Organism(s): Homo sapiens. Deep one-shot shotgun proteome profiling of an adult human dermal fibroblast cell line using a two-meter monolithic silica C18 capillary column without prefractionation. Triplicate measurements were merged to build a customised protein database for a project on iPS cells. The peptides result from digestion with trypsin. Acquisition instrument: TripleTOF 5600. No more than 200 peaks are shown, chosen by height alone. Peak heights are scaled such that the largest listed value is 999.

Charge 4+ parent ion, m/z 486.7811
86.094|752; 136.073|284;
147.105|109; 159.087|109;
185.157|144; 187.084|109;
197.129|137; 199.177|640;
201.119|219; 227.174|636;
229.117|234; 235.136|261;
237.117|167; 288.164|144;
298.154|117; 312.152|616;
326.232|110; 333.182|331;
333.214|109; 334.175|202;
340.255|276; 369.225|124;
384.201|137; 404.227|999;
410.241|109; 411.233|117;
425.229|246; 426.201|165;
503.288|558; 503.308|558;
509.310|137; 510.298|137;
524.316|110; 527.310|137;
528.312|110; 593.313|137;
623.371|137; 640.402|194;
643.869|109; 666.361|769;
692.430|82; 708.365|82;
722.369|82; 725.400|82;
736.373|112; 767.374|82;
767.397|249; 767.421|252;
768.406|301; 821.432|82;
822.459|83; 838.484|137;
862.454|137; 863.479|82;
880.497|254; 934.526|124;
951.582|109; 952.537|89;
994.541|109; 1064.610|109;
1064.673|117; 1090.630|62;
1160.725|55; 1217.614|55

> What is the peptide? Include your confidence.
1) LLIVSNPVDILTYVAWK | strong, 95%

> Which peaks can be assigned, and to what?
404.227 y3 | 503.288 y4 | 666.361 y5 | 767.397 y6 | 384.201 y6(2+) | 880.497 y7 | 227.174 b2 | 340.255 b3 | 640.402 b6 | 1064.610 b10 | 863.479 y7-17 | 643.869 y11-18(2+) | 623.371 b6-17 | 934.526 b9-17 | 199.177 a2 | 197.129 internal PV | 229.117 internal DI | 312.152 internal PVD | 334.175 internal YVA | 86.094 imm(L/I) | 136.073 imm(Y)

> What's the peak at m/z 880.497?
m/z 880.497 is due to y7, that is, the last 7 residues (LTYVAWK), charge 1+.

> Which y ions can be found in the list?
y3, y4, y5, y6 and y7.

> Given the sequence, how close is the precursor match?
The m/z calculates to 486.7856, so the error is -9.2 ppm.